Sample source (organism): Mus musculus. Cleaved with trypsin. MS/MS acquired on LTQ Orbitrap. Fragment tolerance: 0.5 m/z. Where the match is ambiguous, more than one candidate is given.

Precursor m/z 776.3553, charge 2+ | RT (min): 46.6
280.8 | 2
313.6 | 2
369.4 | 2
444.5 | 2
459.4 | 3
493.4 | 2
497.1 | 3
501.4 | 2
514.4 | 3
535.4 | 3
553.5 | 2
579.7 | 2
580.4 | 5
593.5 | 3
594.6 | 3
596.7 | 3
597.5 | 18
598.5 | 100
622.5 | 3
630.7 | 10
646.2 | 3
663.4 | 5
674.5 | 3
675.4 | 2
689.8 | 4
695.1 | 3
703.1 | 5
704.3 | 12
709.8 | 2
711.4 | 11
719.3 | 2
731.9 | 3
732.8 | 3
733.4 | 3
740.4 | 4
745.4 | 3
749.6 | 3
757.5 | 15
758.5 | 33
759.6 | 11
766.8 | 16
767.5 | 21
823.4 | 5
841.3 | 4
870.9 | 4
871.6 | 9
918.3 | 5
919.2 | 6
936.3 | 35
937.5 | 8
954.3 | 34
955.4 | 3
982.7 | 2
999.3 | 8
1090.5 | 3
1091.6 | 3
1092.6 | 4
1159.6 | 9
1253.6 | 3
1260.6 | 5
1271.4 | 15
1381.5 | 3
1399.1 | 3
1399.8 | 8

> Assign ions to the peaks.
y(4)+ at 501.4 | y(5)+ at 598.5 | y(6)+ at 711.4 | y(7)+ at 871.6 | y(9)+ at 1159.6 | y(10)+ at 1260.6 | y(10)++ at 630.7 | y(11)++ at 704.3 | b(7)+ at 841.3 | b(8)+ at 954.3 | b(11)+ at 1271.4 | b(12)+ at 1399.8 | b(5)-H2O+ at 535.4 | b(7)-H2O+ at 823.4 | b(8)-H2O+ at 936.3 | b(10)-H2O+ at 1090.5 | b(11)-H2O+ at 1253.6 | b(12)-H2O+ at 1381.5 | p-H2O++ at 767.5 | b(8)-H2O+ M+1 at 937.5 | b(8)+ M+1 at 955.4

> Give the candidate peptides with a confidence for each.
GSFTC[Carbamidomethyl]QC[Carbamidomethyl]LPGYQK[Label:13C(6)]
Assignment confidence: 99%

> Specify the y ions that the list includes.
y4, y5, y6, y7, y9, y10 and y11.

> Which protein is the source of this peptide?
EGF-containing fibulin-like extracellular matrix protein 1 (Efemp1, Q8BPB5), residues 195 to 207.

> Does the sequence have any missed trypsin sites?
Zero missed sites.